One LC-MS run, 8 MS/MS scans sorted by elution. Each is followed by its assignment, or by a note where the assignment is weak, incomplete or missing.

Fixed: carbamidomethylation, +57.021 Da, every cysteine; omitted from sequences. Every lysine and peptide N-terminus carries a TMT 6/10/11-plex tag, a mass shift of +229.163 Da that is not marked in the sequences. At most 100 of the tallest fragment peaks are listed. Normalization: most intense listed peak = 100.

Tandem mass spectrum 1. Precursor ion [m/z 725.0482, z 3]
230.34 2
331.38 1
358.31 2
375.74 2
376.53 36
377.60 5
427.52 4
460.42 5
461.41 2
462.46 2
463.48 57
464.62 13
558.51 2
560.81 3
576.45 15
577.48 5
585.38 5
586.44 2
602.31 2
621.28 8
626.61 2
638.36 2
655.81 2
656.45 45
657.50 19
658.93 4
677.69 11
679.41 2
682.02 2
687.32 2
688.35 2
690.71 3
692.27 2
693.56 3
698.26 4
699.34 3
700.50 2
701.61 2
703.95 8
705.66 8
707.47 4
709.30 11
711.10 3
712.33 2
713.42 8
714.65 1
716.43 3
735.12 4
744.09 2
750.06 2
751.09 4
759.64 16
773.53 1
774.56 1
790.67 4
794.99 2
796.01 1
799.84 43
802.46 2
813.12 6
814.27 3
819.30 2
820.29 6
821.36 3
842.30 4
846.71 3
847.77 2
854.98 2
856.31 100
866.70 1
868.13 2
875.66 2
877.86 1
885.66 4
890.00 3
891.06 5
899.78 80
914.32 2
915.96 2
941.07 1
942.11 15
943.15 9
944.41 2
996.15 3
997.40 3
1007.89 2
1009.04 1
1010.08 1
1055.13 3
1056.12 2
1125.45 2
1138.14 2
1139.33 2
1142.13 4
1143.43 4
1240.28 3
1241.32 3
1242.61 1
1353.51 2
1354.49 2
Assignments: [(376.53, "y1"), (463.48, "y2"), (576.45, "y3"), (705.66, "y4"), (711.10, "y10^2+"), (759.64, "y11^2+"), (460.42, "b2"), (656.45, "b4"), (677.69, "b10^2+"), (735.12, "b11^2+"), (799.84, "b12^2+"), (856.31, "b13^2+"), (899.78, "b14^2+"), (558.51, "y3-H2O"), (377.60, "y1 13C"), (461.41, "b2 13C"), (464.62, "y2 13C"), (577.48, "y3 13C"), (657.50, "b4 13C")]
Candidate: TEPVPDQDELDQ[Deamidated]LSK (0.75) / TEPVPDQ[Deamidated]DELDQLSK (0.25)
These differ only in where the modification sits.

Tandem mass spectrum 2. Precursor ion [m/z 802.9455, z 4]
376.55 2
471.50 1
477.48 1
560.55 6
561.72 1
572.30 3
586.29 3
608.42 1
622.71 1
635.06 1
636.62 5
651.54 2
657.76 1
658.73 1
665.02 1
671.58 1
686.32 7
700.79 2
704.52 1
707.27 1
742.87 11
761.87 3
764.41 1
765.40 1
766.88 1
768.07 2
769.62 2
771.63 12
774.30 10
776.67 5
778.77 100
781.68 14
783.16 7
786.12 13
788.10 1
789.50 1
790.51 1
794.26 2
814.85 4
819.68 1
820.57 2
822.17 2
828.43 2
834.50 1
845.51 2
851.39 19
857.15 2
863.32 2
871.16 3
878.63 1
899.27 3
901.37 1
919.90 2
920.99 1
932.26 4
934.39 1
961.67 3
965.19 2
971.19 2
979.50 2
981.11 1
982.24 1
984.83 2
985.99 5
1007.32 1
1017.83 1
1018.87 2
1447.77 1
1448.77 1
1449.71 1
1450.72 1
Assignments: [(560.55, "y3"), (771.63, "y10^2+"), (863.32, "y12^2+"), (919.90, "y13^2+"), (965.19, "y20^3+"), (636.62, "b7^2+"), (742.87, "b9^2+"), (786.12, "b10^2+"), (899.27, "b12^2+"), (971.19, "b14^2+"), (871.16, "y13-H3PO4^2+"), (851.39, "b18-H3PO4^3+"), (778.77, "parent-H3PO4^4+"), (561.72, "y3 13C")]
Candidate: SPEKIEEVLSPEGSPSKS[Phospho]PSK (0.70) / SPEKIEEVLSPEGSPS[Phospho]KSPSK (0.15) / SPEKIEEVLSPEGS[Phospho]PSKSPSK (0.05)
These differ only in where the modification sits.

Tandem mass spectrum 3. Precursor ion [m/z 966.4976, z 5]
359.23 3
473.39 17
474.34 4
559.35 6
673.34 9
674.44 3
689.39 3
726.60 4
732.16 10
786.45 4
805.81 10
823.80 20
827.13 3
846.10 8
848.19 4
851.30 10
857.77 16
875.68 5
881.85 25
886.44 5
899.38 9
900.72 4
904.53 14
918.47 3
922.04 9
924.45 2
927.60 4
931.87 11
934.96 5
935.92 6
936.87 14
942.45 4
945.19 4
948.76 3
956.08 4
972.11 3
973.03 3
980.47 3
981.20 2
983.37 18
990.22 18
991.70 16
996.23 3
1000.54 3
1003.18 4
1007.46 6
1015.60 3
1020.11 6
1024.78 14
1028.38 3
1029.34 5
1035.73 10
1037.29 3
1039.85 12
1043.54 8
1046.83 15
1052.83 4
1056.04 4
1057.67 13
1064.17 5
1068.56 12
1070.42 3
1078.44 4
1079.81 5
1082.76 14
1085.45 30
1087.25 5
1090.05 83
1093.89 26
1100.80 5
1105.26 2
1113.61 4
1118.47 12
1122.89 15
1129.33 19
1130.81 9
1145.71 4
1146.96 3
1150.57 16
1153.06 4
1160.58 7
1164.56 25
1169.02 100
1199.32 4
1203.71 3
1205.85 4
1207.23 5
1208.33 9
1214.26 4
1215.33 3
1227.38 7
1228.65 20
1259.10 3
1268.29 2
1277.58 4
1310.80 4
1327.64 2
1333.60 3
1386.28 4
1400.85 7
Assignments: [(473.39, "y5"), (689.39, "y7"), (1129.33, "y19^2+"), (1207.23, "y20^2+"), (559.35, "b3"), (673.34, "b4"), (899.38, "b6"), (1085.45, "b8"), (851.30, "b11^2+"), (922.04, "b13^2+"), (1093.89, "b16^2+"), (857.77, "b19^3+"), (1068.56, "b8-NH3"), (474.34, "y5 13C"), (674.44, "b4 13C")]
Candidate: EAENPEGEEKEAATLEVERPLPM[Oxidation]EVEKNSTPSEPGSGR selected as M+2 (0.60) / EAENPEGEEKEAATLEVERP[Oxidation]LPMEVEKNSTPSEPGSGR selected as M+2 (0.10) / EAENPEGEEKEAATLEVERPLP[Oxidation]MEVEKNSTPSEPGSGR selected as M+2 (0.10) / something unlisted (0.20)
These differ only in where the modification sits.

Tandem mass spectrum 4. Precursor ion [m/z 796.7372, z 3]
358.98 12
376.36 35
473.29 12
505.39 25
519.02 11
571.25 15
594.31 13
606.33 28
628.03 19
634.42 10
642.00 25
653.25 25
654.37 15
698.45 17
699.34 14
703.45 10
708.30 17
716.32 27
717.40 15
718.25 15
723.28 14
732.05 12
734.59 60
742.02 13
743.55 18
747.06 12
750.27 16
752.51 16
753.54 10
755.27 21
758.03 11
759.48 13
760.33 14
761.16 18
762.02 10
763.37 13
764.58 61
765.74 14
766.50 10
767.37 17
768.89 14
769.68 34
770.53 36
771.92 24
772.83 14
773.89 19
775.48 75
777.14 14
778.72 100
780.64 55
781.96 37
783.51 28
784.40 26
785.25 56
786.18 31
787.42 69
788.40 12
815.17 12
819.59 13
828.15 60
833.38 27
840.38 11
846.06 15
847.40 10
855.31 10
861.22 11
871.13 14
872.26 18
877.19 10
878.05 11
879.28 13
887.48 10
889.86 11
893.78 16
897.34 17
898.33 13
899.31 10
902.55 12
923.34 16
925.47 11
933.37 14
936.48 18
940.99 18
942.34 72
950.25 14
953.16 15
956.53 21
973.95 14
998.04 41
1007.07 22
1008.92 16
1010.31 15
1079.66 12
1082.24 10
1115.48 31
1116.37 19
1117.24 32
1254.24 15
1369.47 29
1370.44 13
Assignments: [(376.36, "y1"), (505.39, "y2"), (606.33, "y3"), (734.59, "y4"), (833.38, "y5"), (897.34, "b6"), (628.03, "b9^2+"), (1369.47, "b10"), (778.72, "b11^2+"), (828.15, "b12^2+"), (942.34, "b14^2+"), (998.04, "b15-H2O^2+"), (571.25, "b3 or b8^2+"), (1370.44, "b10 13C")]
Candidate: ELVND[Dehydrated]DEDIDWVQTEK (0.40) / ELVNDD[Dehydrated]EDIDWVQTEK (0.25) / E[Dehydrated]LVNDDEDIDWVQTEK (0.10) / ELVNDDED[Dehydrated]IDWVQTEK (0.05) / something unlisted (0.20)
These differ only in where the modification sits.

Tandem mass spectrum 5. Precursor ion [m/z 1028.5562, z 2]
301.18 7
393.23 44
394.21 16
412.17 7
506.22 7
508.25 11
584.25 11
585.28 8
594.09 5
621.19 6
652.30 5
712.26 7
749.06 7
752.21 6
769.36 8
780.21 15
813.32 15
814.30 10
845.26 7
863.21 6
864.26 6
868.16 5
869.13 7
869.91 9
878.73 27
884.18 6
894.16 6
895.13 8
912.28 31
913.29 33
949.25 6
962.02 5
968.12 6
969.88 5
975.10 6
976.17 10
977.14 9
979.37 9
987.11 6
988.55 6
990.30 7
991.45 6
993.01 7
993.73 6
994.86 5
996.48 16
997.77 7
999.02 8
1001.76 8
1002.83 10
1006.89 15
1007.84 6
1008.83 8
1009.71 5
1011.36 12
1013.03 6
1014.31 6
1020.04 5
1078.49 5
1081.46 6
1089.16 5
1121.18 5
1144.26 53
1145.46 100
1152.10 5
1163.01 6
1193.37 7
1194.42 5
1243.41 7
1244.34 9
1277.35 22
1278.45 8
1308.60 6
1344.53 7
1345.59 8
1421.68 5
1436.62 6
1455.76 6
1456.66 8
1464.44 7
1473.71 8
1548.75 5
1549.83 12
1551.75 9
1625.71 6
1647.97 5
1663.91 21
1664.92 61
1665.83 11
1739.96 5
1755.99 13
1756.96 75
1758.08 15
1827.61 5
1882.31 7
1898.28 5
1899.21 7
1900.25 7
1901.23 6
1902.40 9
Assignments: [(393.23, "y3"), (508.25, "y4"), (863.21, "y7"), (976.17, "y8"), (1144.26, "y10"), (1344.53, "y12"), (1755.99, "y16"), (878.73, "y16^2+"), (301.18, "b1"), (584.25, "b4"), (712.26, "b5"), (813.32, "b6"), (912.28, "b7"), (1548.75, "b13"), (1663.91, "b14"), (1455.76, "y13-NH3"), (394.21, "y3 13C"), (814.30, "b6 13C")]
Candidate: APGEQTVPALNLQN[Deamidated]AFR (0.70) / APGEQTVPALN[Deamidated]LQNAFR (0.20)
These differ only in where the modification sits.

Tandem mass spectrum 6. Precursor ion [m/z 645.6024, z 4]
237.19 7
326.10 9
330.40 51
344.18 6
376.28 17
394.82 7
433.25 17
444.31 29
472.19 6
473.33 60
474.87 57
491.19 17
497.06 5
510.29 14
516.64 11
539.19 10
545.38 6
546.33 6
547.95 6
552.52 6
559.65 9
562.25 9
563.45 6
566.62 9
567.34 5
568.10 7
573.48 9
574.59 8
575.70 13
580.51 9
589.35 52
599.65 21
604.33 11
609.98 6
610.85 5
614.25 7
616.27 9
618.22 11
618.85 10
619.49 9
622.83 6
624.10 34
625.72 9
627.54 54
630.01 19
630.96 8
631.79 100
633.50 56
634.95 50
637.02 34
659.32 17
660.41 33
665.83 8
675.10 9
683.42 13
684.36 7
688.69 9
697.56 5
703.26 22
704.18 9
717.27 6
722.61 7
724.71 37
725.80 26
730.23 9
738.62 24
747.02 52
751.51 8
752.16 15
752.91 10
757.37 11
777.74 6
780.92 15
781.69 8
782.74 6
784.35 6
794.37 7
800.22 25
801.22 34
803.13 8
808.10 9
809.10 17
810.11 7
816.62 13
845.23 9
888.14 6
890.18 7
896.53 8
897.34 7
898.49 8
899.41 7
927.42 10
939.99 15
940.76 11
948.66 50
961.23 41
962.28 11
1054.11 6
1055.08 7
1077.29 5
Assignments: -
Candidate: none found

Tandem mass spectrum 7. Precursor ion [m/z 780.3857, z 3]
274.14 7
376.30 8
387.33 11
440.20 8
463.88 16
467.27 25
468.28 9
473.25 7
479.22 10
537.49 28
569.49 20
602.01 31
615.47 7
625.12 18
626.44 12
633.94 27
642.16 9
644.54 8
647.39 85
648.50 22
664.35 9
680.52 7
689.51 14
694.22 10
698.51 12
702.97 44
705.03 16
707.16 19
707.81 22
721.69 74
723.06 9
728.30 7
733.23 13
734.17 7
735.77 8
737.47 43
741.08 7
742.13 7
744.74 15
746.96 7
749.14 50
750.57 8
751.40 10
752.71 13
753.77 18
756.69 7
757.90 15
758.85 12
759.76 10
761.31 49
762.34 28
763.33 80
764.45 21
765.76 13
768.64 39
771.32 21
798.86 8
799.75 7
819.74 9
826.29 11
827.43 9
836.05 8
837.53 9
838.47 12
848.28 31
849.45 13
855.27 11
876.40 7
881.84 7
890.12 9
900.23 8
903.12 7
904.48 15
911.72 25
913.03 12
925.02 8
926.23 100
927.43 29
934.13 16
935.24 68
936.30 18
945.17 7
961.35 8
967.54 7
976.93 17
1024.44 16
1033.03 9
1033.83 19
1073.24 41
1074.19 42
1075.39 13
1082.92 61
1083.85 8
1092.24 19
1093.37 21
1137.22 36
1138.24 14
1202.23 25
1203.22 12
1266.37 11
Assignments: [(274.14, "y2"), (647.39, "y5"), (761.31, "y6"), (848.28, "y7"), (935.24, "y8"), (1137.22, "y10"), (1266.37, "y11"), (633.94, "y11^2+"), (707.16, "y12^2+"), (838.47, "y14^2+"), (763.33, "b5"), (926.23, "b6"), (1073.24, "b7"), (1202.23, "b8"), (702.97, "b10^2+"), (976.93, "b15^2+"), (1082.92, "b17^2+"), (1024.44, "b16-H2O^2+"), (473.25, "a3"), (648.50, "y5 13C"), (762.34, "y6 13C"), (764.45, "b5 13C"), (849.45, "y7 13C"), (936.30, "y8 13C"), (1138.24, "y10 13C"), (1203.22, "b8 13C")]
Candidate: VGDYVYFEN[Deamidated]SSSNPYLVR (0.65) / VGDYVYFENSSSN[Deamidated]PYLVR (0.25)
These differ only in where the modification sits.

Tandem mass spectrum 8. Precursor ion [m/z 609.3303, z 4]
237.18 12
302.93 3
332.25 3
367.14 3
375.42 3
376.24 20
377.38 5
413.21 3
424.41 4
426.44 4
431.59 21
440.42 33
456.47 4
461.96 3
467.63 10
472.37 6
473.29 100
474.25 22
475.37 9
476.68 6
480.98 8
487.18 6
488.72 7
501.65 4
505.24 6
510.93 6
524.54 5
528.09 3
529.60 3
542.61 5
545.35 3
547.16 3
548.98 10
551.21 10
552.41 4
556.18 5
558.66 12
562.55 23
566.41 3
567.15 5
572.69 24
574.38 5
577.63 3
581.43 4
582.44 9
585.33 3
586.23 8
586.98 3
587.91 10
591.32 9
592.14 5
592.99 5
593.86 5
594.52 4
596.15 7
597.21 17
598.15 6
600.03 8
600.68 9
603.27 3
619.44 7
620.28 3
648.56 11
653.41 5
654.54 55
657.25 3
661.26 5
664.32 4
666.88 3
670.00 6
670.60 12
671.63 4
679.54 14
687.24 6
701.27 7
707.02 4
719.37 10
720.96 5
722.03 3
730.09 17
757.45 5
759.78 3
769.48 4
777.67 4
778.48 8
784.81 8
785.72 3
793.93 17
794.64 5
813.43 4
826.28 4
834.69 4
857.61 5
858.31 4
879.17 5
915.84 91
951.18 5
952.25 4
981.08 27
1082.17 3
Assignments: [(376.24, "y1"), (473.29, "y2"), (237.18, "y2^2+"), (719.37, "y4"), (367.14, "b1"), (551.21, "b3"), (664.32, "b4"), (440.42, "b6^2+"), (562.55, "b8^2+"), (679.54, "b10^2+"), (730.09, "b11^2+"), (793.93, "b12^2+"), (915.84, "b14^2+"), (981.08, "b15^2+"), (670.60, "b10-H2O^2+"), (597.21, "b9-H2O^2+ or b9-NH3^2+"), (377.38, "y1 13C"), (474.25, "y2 13C"), (552.41, "b3 13C")]
Candidate: HLALSQPFSFTQQDMPK selected as M+1 (0.98)
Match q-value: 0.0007
Order not fixed by the main ion series: L2-A3, S5-Q6, P7-F8, S9-F10

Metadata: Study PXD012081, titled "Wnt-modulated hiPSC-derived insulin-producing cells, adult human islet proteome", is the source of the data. The sample was prepared from Homo sapiens. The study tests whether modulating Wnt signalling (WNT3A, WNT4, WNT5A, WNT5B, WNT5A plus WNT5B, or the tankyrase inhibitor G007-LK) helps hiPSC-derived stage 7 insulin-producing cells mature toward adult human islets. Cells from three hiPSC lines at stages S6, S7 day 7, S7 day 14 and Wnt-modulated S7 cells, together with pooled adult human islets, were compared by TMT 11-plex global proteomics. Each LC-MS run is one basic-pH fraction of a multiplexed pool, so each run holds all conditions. Digested with trypsin. Fragmentation was carried out by CID, with Orbitrap Fusion as the instrument. Fragment masses are of low resolution, good to about 0.5 m/z.